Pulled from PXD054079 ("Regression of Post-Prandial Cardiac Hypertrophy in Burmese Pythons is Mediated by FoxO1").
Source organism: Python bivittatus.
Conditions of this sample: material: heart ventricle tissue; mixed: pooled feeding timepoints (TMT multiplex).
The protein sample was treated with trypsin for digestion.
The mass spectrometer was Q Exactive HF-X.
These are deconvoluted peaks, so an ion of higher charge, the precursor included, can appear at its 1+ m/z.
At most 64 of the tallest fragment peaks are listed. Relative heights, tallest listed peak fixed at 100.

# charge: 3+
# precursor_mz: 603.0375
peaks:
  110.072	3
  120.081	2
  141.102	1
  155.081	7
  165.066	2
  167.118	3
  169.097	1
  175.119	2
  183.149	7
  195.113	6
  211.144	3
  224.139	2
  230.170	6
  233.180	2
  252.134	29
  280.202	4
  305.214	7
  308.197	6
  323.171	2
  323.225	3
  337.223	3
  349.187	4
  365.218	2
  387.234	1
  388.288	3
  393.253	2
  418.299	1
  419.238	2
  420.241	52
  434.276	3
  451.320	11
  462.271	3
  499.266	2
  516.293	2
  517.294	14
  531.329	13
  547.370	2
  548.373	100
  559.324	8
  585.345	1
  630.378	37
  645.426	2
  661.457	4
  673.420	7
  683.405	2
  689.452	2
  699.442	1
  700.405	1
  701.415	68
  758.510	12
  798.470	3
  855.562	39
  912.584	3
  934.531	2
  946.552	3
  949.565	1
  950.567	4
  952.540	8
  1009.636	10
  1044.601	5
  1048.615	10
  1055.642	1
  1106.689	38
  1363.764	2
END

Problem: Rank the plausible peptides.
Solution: [TMTpro]-DPIAPPGPPIPK[TMTpro], confident

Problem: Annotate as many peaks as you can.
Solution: int. AP-28 = 141.102; int. PG = 155.081; int. PP-28 = 167.118; int. AP = 169.097; int. PI-28 = 183.149; int. PP = 195.113; int. PI = 211.144; int. PPG = 252.134; tag ion = 305.214; int. PPI = 308.197; int. APPG = 323.171; int. PPGP = 349.187; int. GPPI = 365.218; b1 = 420.241; y1 = 451.320; int. PGPPI = 462.271; b2 = 517.294; y2 = 548.373; int. PPGPPI = 559.324; b3 = 630.378; y3 = 661.457; a4 = 673.420; b4-18 = 683.405; b4 = 701.415; y4 = 758.510; b5 = 798.470; y5 = 855.562; y6 = 912.584; b7-18 = 934.531; b7 = 952.540; y7 = 1009.636; y8 = 1106.689